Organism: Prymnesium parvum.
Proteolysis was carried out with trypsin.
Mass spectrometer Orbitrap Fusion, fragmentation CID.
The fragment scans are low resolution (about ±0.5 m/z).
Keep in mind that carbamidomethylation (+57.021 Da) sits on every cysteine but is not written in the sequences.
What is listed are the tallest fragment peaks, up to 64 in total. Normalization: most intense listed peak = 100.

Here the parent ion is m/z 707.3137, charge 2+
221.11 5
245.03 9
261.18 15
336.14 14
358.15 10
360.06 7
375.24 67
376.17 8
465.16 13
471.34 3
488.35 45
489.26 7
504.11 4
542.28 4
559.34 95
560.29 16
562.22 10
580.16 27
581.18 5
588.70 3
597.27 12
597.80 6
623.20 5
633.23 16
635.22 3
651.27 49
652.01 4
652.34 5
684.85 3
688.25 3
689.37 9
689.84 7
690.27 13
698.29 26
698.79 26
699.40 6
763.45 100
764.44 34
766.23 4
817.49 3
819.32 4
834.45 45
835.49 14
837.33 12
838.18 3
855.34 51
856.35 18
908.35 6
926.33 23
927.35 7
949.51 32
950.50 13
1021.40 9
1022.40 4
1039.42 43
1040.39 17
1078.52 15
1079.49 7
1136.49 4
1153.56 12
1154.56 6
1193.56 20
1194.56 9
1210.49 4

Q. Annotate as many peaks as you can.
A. 261.18 is y3 +GGK, 375.24 is y4 +N, 488.35 is y5 +I, 559.34 is y6 +A, 763.45 is y8 +GF, 834.45 is y9 +A, 949.51 is y10 +D, 1078.52 is y11 +E, 1193.56 is y12 +D, 597.27 is y12++, 221.11 is b2 +GY, 336.14 is b3 +D, 465.16 is b4 +E, 580.16 is b5 +D, 651.27 is b6 +A, 855.34 is b8 +GF, 926.33 is b9 +A, 1039.42 is b10 +I, 1153.56 is b11 +N, 1210.49 is b12 +G, 358.15 is y4-NH3, 471.34 is y5-NH3, 542.28 is y6-NH3, 689.37 is y7-NH3, 817.49 is y9-NH3, 562.22 is b5-H2O, 633.23 is b6-H2O, 690.27 is b7-H2O, 837.33 is b8-H2O, 908.35 is b9-H2O, 1021.40 is b10-H2O, 1136.49 is b11-NH3, 623.20 is a6, 698.29 is prec-H2O++, 376.17 is y4 isotope, 489.26 is y5 isotope, 560.29 is y6 isotope, 581.18 is b5 isotope, 764.44 is y8 isotope, 835.49 is y9 isotope, 838.18 is b8-H2O isotope, 856.35 is b8 isotope, 927.35 is b9 isotope, 950.50 is y10 isotope, 1022.40 is b10-H2O isotope, 1040.39 is b10 isotope, 1079.49 is y11 isotope, 1154.56 is b11 isotope, 1194.56 is y12 isotope

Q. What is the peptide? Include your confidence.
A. GYDEDAGFAINGGK (secure)

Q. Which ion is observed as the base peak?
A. m/z 763.45 = y8; the last 8 residues (GFAINGGK), charge 1+.

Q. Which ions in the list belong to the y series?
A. y3, y4, y5, y6, y8, y9, y10, y11 and y12.

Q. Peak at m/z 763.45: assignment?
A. Assignment for m/z 763.45: y8, i.e. the last 8 residues (GFAINGGK), charge 1+.